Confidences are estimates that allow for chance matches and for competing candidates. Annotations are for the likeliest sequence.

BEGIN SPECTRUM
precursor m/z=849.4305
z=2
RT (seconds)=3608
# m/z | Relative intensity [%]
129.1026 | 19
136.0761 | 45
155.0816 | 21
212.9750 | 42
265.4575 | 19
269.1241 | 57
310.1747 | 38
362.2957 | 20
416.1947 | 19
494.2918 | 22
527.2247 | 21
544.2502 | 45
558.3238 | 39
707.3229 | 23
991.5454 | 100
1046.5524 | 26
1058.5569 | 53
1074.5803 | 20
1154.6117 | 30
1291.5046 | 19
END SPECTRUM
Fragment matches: 310.1747: y2 +YK | 494.2918: y4 +LA | 991.5454: y9 | 1154.6117: y10 +Y | 155.0816: b2 +PG | 269.1241: b3 +N | 416.1947: b4 +F | 544.2502: b5 +Q | 707.3229: b6 +Y | 129.1026: y1-18 | 527.2247: b5-17 | 136.0761: imm. Y
Interpretation: PGNFQYPAETVLAYK
Est. probability: 0.99
Modifications: none; Molecular formula: C80H116N18O23; Error: +0.2 ppm; Share of listed intensity explained: 65%; Protein match: NAD(P)H dehydrogenase [quinone] 1 (NQO1, A0AAA9TJ11); Precursor neutral mass: 1696.846 Da; Order not shown by the fragments: P1-G2, P7-V11, L12-A13, Y14-K15

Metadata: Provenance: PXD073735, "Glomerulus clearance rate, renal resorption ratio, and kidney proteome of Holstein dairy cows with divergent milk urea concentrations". Source organism: Bos taurus. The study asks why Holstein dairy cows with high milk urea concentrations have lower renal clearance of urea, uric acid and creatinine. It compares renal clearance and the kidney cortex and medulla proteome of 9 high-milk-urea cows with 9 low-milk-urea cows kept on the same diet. Sample details: strain: German Holstein; material: kidney cortex and medulla; medium: total mixed ration, 15% crude protein. Proteins were subjected to digestion with trypsin. Which instrument? Q Exactive HF.